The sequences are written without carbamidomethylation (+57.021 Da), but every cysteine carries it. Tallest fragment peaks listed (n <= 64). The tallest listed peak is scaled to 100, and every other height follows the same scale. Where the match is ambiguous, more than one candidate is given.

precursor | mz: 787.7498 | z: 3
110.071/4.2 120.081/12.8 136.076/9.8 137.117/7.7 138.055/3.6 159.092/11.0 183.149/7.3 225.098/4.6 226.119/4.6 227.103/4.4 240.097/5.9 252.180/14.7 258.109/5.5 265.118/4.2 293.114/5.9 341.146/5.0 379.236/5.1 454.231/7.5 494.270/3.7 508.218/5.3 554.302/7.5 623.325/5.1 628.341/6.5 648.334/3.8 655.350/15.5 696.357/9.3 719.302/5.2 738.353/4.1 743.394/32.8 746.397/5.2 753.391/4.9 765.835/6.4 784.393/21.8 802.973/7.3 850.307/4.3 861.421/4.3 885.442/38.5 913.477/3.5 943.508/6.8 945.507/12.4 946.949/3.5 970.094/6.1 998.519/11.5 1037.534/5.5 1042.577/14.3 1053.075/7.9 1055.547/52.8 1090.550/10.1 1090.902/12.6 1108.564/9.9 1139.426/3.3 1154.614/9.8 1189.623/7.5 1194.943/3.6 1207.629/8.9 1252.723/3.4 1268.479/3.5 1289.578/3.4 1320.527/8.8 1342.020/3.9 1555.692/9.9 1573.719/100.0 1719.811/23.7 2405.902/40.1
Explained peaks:
252.180  y2 +PK[Label:13C(6)15N(2)]
554.302  y5 +SSQ
655.350  y6 +T
784.393  y7 +E
885.442  y8 +T
998.519  y9 +L
1055.547  y10 +G
1154.614  y11 +V
945.507  y17 2+
258.109  b2 +EQ
1108.564  b9
1207.629  b10 +V
137.117  y1-H2O
1037.534  y10-H2O
240.097  b2-H2O
341.146  b3-H2O
454.231  b4-H2O
696.357  b6-H2O
1090.550  b9-H2O
1189.623  b10-H2O
494.270  internal K[Label:13C(6)15N(2)]EEV
Interpretation: EQTIEIK[Label:13C(6)15N(2)]EEVVGLTETSSQPK[Label:13C(6)15N(2)]
Conf.: 0.99
Elemental formula: C88[13C]12H169N21[15N]4O39
Calculated mass: 2360.2293 Da
Precursor error: -0.8 ppm
Matched intensity: 39%
Bond coverage: 11 of 20
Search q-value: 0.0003
Neutral mass: 2360.228 Da
Order not shown by the fragments: E1-Q2, T3-I4, E5-E9, S17-Q19, P20-K21

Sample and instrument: In terms of species, the sample is from Homo sapiens. Conditions of this sample: strain: Jurkat T cells with heavy-labelled Raji B cells; material: PD-1-OST affinity-purified complexes from cell lysate; extract: Strep-Tactin affinity purification. Digestion: trypsin. The experiment used Orbitrap Fusion Lumos as its mass spectrometer. Fragments with a clear isotope pattern were recalculated as singly charged ions.